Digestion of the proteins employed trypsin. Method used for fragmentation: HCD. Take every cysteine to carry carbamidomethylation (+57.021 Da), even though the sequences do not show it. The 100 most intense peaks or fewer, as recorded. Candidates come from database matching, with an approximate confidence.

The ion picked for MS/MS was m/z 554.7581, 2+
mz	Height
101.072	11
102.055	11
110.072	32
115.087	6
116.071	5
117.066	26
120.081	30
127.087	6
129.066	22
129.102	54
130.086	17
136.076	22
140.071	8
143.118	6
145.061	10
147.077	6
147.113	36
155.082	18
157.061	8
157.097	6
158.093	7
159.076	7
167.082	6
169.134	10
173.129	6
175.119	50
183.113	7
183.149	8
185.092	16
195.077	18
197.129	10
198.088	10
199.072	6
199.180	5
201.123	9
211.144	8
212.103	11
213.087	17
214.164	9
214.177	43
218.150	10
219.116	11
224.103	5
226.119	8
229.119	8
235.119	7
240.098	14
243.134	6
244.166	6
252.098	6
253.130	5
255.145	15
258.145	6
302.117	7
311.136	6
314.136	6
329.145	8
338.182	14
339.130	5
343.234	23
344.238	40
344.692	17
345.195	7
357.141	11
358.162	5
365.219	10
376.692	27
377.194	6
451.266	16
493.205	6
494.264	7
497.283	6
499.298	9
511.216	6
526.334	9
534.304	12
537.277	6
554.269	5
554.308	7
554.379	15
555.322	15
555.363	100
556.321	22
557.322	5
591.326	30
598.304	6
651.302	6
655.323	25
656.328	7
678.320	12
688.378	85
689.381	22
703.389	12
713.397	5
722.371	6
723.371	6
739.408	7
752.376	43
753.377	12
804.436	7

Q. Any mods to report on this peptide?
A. Yes, modified as follows: cyclisation to pyroglutamate on the N-terminus and oxidation on M7.

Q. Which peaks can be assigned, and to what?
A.
y1 +R: 175.119
y2 +Y: 338.182
y3 +I: 451.266
y4 +M(ox): 598.304
y5 +G: 655.323
y6 +P: 752.376
y6 2+: 376.692
b2 +(pyro)-QT: 213.087
b4 +GS: 357.141
b6 +PG: 511.216
y1-NH3: 158.093
y4-CH4SO: 534.304
y5-CH4SO: 591.326
y6-CH4SO: 688.378
y6-CH4SO 2+: 344.692
b2-H2O: 195.077
b3-H2O: 252.098
b4-H2O: 339.130
b6-H2O: 493.205
a2: 185.092
a4: 329.145
internal PGM(ox): 302.117
Imm-Q: 101.072
Imm-Y: 136.076
y6-CH4SO 2+ M+1: 345.195
y6 2+ M+1: 377.194
y5 M+1: 656.328
y6-CH4SO M+1: 689.381
y6 M+1: 753.377

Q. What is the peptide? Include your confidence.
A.
1) (pyro)-QTGSPGM(ox)IYR [very high]